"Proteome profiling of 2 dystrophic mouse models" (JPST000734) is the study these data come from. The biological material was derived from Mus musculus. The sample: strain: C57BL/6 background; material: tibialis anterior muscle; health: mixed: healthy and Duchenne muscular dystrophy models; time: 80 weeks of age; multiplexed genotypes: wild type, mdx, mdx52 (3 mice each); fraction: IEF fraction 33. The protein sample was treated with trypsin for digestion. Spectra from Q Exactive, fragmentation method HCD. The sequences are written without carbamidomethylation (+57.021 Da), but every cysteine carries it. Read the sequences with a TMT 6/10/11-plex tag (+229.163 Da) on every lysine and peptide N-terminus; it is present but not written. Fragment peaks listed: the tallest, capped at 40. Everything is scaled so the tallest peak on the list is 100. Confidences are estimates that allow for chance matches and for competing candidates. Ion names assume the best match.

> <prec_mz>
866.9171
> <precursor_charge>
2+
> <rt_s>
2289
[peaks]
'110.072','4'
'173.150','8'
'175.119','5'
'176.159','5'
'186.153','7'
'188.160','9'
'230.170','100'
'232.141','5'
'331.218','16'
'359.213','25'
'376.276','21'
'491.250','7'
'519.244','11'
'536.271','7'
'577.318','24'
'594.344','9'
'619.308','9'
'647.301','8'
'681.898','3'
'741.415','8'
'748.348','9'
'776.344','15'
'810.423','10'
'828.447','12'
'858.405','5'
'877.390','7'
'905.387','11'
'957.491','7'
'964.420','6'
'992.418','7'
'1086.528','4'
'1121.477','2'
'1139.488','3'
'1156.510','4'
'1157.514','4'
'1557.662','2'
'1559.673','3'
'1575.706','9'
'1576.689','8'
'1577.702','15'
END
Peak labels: y1 +K (376.28); y2 +W[Dioxidation] (594.34); y3 +F (741.42); y4 +S (828.45); y5 +E (957.49); y6 +E (1086.53); b1 +E (359.21); b2 +C (519.24); b3 +Q (647.30); b4 +E (776.34); b5 +E (905.39); b6 +S (992.42); b7 +F (1139.49); y2-17 (577.32); b7-18 (1121.48); a1 (331.22); a2 (491.25); a3 (619.31); a4 (748.35); a5 (877.39); a6 (964.42); parent-17^2+ (858.41); cleaved tag (230.17)
Peptide: ECQEESFW[Dioxidation]K [highly likely, 90%]
Molecular formula: C70[13C]8H115N15[15N]2O25S | Monoisotopic mass: 1731.8180 Da | Precursor mass error: +1.0 ppm | Share of listed intensity explained: 75% | Source protein: OCIA domain-containing protein 2 (Ociad2, Q9D8W7) | Location: 45-53